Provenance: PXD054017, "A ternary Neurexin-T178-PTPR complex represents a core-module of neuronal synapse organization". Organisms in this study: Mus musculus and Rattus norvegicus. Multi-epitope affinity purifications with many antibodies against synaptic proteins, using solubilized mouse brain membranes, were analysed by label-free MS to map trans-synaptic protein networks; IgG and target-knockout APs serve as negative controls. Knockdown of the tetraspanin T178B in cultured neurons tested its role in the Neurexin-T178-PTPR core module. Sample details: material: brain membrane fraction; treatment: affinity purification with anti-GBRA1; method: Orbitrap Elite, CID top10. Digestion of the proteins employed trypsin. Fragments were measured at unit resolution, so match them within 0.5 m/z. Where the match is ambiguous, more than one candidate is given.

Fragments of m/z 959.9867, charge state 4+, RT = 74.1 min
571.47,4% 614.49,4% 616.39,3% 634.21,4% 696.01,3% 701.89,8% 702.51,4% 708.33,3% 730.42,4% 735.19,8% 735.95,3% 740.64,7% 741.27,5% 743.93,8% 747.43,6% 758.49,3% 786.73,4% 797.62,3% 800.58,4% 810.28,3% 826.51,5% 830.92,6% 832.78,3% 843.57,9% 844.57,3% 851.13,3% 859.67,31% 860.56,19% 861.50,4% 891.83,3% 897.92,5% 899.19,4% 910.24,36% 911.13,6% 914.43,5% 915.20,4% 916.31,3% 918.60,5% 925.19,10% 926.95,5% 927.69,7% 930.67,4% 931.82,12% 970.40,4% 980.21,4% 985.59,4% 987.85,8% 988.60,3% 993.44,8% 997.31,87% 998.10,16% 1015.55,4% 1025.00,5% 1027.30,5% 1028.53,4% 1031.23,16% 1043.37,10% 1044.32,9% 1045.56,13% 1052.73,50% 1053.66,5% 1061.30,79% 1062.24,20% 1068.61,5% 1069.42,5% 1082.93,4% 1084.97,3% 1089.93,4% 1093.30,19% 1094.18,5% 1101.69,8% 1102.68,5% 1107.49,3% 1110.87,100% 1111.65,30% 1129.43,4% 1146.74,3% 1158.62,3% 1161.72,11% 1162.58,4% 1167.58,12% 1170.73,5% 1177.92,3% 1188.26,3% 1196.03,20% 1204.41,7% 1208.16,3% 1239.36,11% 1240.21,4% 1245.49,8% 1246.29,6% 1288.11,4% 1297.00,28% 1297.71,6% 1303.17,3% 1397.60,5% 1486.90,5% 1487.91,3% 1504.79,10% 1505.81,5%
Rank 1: LNQYDLLGQTVDSGIVQSSTGEYVVMTTHFHLKR, 99%
PTMs: none; Chemical formula: C169H266N46O54S; Explained intensity: 51%; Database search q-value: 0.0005; Source protein: Gamma-aminobutyric acid receptor subunit alpha-1 (Gabra1, P62812); Residues: 214-247; Species: Mus musculus; Observed mass: 3835.918 Da
Ion assignments: 634.21 (b5+) | 747.43 (b6+) | 843.57 (b7-NH3+) | 844.57 (b7-NH3+ isotope) | 859.67 (y14++) | 910.24 (y15++) | 931.82 (y25+++) | 993.44 (y27+++) | 997.31 (y17++) | 1031.23 (y28+++) | 1045.56 (b9+) | 1061.30 (y18++) | 1110.87 (y19++) | 1146.74 (b10+) | 1161.72 (y31+++) | 1167.58 (y20++) | 1170.73 (y9+) | 1196.03 (y21++) | 1239.36 (y22++) | 1245.49 (b11+) | 1297.00 (y23++) | 1504.79 (b14+) | 1505.81 (b14+ isotope)